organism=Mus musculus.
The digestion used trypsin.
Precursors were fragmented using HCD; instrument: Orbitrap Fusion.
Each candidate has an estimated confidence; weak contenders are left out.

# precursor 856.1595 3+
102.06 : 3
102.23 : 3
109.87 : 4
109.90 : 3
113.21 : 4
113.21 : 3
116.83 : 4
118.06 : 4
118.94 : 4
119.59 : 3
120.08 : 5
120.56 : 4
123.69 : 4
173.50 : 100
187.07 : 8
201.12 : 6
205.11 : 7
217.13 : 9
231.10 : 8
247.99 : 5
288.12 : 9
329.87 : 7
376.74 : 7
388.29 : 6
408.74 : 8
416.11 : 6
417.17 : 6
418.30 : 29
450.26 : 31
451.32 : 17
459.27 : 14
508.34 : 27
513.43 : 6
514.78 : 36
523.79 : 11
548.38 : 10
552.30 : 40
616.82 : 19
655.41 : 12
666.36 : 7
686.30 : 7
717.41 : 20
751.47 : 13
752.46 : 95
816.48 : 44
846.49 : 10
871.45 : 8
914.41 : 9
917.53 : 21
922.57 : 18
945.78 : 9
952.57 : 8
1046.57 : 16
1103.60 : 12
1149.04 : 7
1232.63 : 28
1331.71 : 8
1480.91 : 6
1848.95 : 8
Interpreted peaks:
mz,ion
451.32,y(1)
508.34,y(2)
655.41,y(3)
752.46,y(4)
376.74,y(4)²⁺
922.57,y(6)
418.30,b(1)
717.41,b(4)
816.48,b(5)
917.53,b(6)
1046.57,b(7)
1103.60,b(8)
1232.63,b(9)
1331.71,b(10)
187.07,internal EG
201.12,internal VT
231.10,internal TE
288.12,internal TEG
417.17,internal TEGE
102.06,immonium E
120.08,immonium F
Sequence: [TMTpro]-LPSDVTEGEVISLGLPFGK[TMTpro] (0.99)
Modified residues: a TMTpro tag on the N-terminus and a TMTpro tag on K19
Monoisotopic mass: 2565.4551 Da
Intensity explained: 47%
Cleavages seen: 13 of 18
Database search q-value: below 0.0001
Protein match: Polypyrimidine tract-binding protein 1 (Ptbp1, P17225)
Residues: 65-83
Species: Mus musculus
Precursor neutral mass: 2565.457 Da
Order not fixed by the main ion series: P2-D4, I11-L13, G14-L15